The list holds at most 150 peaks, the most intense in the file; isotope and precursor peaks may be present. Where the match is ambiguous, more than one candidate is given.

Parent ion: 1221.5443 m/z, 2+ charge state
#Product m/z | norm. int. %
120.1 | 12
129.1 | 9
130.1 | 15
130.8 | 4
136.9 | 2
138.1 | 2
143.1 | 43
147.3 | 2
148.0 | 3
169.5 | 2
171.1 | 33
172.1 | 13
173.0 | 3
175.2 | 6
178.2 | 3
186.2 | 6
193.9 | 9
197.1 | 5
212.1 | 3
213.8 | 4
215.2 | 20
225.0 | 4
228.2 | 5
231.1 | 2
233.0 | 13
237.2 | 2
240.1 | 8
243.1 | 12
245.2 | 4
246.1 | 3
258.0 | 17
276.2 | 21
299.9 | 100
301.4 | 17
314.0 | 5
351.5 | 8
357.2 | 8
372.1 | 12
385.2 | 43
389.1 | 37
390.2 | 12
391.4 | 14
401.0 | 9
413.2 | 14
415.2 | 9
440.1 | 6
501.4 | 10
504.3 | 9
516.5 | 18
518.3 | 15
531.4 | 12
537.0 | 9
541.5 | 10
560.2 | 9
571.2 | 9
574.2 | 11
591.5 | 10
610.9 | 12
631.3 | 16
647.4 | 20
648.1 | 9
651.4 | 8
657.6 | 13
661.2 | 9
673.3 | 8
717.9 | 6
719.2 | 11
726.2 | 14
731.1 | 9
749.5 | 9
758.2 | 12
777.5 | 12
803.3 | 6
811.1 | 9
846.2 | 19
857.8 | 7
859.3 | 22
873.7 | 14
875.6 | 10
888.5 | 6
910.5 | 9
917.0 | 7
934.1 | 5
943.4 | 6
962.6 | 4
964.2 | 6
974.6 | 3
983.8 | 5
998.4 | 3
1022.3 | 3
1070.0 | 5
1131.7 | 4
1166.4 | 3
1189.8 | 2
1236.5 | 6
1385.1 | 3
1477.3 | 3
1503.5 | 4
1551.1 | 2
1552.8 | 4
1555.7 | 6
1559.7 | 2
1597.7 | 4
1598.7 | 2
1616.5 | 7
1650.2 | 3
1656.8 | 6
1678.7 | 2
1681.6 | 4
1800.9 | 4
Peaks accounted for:
y1 +K: 147.3
y2 +E: 276.2
y3 +L: 389.1
y4 +E: 518.3
y5 +E: 647.4
b2 +AV: 171.1
b3 +E: 299.9
b4 +I: 413.2
b5 +F: 560.2
b6 +T: 661.2
y1-H2O: 129.1
y1-NH3: 130.1
y2-H2O: 258.0
y3-NH3: 372.1
y12-NH3: 1503.5
a2: 143.1
a4: 385.2
Imm-F: 120.1
y3 M+1: 390.2
Rank 1: AVEIFTTC[+57.0215]AHM[+15.9949]IC[+57.0215]NMEELEK, 80% / AVEIFTTC[+57.0215]AHMIC[+57.0215]NM[+15.9949]EELEK, 15%
Neutral mass: 2441.074 Da

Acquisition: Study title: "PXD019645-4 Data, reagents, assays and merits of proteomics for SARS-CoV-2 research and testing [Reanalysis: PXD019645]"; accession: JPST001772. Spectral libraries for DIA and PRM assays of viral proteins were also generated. Proteins were cut into peptides with trypsin. Instrument | Orbitrap Fusion Lumos. Fragments were measured at unit resolution, so match them within 0.5 m/z.